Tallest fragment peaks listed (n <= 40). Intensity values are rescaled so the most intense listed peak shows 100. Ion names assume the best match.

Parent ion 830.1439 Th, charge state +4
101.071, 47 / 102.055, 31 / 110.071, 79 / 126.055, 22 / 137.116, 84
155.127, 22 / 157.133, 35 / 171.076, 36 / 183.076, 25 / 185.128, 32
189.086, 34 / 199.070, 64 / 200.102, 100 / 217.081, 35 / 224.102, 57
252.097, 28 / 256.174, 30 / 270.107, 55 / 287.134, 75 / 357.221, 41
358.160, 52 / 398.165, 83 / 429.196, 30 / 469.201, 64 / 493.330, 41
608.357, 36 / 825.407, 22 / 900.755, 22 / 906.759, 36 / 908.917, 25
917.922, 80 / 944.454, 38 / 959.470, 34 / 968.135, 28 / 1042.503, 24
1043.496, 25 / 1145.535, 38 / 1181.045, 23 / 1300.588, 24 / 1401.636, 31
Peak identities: {"imm(Q)": 101.071, "a(1)": 102.055, "imm(H)": 110.071, "y(1)-H2O": 137.116, "y(1)": 155.127, "internal AI-CO": 157.133, "internal AI": 185.128, "a(2)": 189.086, "b(2)-H2O": 199.070, "internal AQ": 200.102, "b(2)": 217.081, "y(2)": 256.174, "b(3)-H2O": 270.107, "internal SAQ": 287.134, "y(3)": 357.221, "internal IED": 358.160, "b(4)-H2O": 398.165, "internal AIED": 429.196, "b(5)-H2O": 469.201, "y(4)": 493.330, "y(5)": 608.357, "y(23) 3+": 825.407, "y(25) 3+": 906.759, "y(17)-H2O 2+": 908.917, "y(17) 2+": 917.922, "y(26) 3+": 944.454, "y(27) 3+": 968.135, "y(9)": 1042.503, "y(19) 2+": 1043.496, "y(21) 2+": 1145.535, "y(22) 2+": 1181.045, "y(11)": 1300.588, "y(12)": 1401.636}
Proposed peptides:
  ESAQAIEDLAGFK[+8.0142]DPAAGHTEESMTDDK[+8.0142]TTK[+8.0142] (confident)
Modified residues: a heavy SILAC label on K13, a heavy SILAC label on K28 and a heavy SILAC label on K31; Molecular formula: C119[13C]18H217N31[15N]6O55S; Mass error: -0.1 ppm; Intensity explained: 87%; Backbone bonds with an ion: 17 of 30; Protein: Proliferation marker protein Ki-67 (MKI67, P46013); Protein's organism: Homo sapiens; Precursor neutral mass: 3316.546 Da; Stretches of unproven order: E1-S2, A3-Q4, E7-D8, G11-F12, K13-D14, P15-H19, S23-D26

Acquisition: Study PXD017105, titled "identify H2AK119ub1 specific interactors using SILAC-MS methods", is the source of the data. This sample is of Homo sapiens origin. Sample details: strain: HEK293T; material: nuclear extract pull-down; extract: mononucleosome pull-down, in-gel digest; bait: H2AK119ub1 mononucleosome and unmodified H2A mononucleosome mixed. Protein digestion was performed with trypsin. For these measurements the instrument was Q Exactive and fragmentation was done by HCD.